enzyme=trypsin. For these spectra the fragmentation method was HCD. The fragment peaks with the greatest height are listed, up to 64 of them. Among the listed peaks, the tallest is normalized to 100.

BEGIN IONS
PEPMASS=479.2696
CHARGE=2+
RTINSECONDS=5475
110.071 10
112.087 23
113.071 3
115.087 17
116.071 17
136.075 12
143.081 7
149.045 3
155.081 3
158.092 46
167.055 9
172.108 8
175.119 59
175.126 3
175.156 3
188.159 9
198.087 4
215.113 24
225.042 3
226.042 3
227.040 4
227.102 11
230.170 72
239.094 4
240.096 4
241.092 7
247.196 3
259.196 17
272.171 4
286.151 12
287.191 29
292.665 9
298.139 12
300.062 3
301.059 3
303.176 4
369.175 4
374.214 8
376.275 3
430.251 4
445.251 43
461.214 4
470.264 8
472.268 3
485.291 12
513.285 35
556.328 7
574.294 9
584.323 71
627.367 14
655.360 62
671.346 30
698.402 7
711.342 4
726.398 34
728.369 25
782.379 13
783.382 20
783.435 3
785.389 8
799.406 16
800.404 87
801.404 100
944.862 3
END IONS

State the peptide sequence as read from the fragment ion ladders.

The neutral mass calculated from the precursor m/z 479.2696 and charge 2+ is 956.525 Da.

y-ion series, C-terminus onward, starting at 19.018 (water plus a proton):
y1 175.119: +156.101 = R
y(n) 303.176: +128.057 = a gap that fits Q, or A + G (order open)
y(n) 374.214: +71.038 = A
y(n) 445.251: +71.037 = A
y(n) 574.294: +129.043 = E
y(n) 671.346: +97.052 = P
The last y ion falls 286.19 short of MH+, which corresponds to G with the terminal +229.16

b ladder from the N-terminus, baseline proton = 1.007:
b1 287.191: +286.184 = G with the terminal +229.16
b3 513.285: +226.094 = a gap that fits E + P (order open)
b4 584.323: +71.038 = A
b5 655.360: +71.037 = A
b6 726.398: +71.038 = A
The last b ion falls 213.12 short of MH+ minus water, which corresponds to a gap that fits G + R, or N + V (order open)

b 726.398 plus y 175.119 differs from the neutral mass plus two protons by 57.02 = G

Match: [TMT6plex]-GPEAAAGR, calculated mass 956.524 Da.

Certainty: very strong, 99%
Peak assignments: {"imm R-NH3": 112.087, "internal-AA-CO": 115.087, "internal-AA": 143.081, "y1-NH3+": 158.092, "y1+": 175.119, "y2-NH3+": 215.113, "internal-PE": 227.102, "intact tag": 230.170, "a1+": 259.196, "y3-NH3+": 286.151, "b1+": 287.191, "internal-PEA": 298.139, "y3+": 303.176, "internal-PEAA": 369.175, "y4+": 374.214, "y5+": 445.251, "parent-H2O++": 470.264, "a3+": 485.291, "b3+": 513.285, "a4+": 556.328, "y6+": 574.294, "b4+": 584.323, "a5+": 627.367, "b5+": 655.360, "y7+": 671.346, "a6+": 698.402, "b6+": 726.398}